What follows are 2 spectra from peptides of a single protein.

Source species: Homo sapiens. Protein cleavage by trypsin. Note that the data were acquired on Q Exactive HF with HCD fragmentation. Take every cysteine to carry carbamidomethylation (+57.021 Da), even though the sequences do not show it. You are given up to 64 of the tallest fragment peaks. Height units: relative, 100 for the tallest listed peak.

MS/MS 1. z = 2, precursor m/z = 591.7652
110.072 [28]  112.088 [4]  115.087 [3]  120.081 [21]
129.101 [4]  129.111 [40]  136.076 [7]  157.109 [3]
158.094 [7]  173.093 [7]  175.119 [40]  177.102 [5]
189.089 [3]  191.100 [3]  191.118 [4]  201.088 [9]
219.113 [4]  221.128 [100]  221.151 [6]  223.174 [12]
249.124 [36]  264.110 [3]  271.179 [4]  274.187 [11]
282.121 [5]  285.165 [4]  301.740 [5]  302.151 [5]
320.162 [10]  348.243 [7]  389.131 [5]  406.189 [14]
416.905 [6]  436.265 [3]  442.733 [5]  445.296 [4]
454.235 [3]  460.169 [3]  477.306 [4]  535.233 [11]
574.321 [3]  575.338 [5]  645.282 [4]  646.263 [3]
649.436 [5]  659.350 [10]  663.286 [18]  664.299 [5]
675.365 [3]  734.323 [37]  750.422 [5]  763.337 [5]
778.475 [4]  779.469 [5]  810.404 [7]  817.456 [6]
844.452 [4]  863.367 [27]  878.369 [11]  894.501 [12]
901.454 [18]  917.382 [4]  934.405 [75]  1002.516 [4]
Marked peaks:
175.12 → y1
406.19 → y3
535.23 → y4
663.29 → y5
734.32 → y6
863.37 → y7
934.41 → y8
249.12 → b2
320.16 → b3
157.11 → y1-H2O
158.09 → y1-NH3
645.28 → y5-H2O
646.26 → y5-NH3
917.38 → y8-NH3
302.15 → b3-H2O
221.13 → a2
173.09 → internal AE-CO
191.12 → internal FA-CO
201.09 → internal AE
219.11 → internal FA
112.09 → R-NH3 immonium
120.08 → F immonium
What it could be:
1. TFAEAQEACR [0.99]

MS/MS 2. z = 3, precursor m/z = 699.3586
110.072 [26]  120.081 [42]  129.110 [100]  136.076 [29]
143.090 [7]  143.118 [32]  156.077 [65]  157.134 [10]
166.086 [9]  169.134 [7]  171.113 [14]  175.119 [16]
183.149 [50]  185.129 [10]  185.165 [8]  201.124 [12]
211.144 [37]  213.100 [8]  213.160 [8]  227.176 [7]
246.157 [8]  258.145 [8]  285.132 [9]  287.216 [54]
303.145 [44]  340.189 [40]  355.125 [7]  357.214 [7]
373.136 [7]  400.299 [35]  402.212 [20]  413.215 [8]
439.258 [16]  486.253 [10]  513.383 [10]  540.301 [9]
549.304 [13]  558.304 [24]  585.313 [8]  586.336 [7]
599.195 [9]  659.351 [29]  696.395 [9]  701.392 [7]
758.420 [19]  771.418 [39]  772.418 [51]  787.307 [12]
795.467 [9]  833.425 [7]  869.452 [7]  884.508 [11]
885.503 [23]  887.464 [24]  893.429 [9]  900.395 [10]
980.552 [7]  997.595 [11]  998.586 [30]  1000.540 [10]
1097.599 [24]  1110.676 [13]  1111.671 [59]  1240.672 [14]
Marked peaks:
156.08 → y1
303.15 → y2
402.21 → y3
558.30 → y5
659.35 → y6
758.42 → y7
887.46 → y8
1000.54 → y9
1097.60 → y10
549.30 → y10(2+)
171.11 → b2
787.31 → b7
900.40 → b8
285.13 → y2-H2O
869.45 → y8-H2O
540.30 → y10-H2O(2+)
143.12 → a2
258.15 → internal VTG
340.19 → internal PLE
355.13 → internal DEQ-H2O
357.21 → internal VTGV
373.14 → internal DEQ
439.26 → internal VPLE
110.07 → H immonium
120.08 → F immonium
What it could be:
1. GIEDEQDLVPLEVTGVVFH [0.99]

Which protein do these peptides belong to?
Neurocan core protein (NCAN, O14594).

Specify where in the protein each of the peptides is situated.
GIEDEQDLVPLEVTGVVFH (145-163), TFAEAQEACR (174-183).

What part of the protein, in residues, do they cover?
2%, that is 29 of 1321 residues.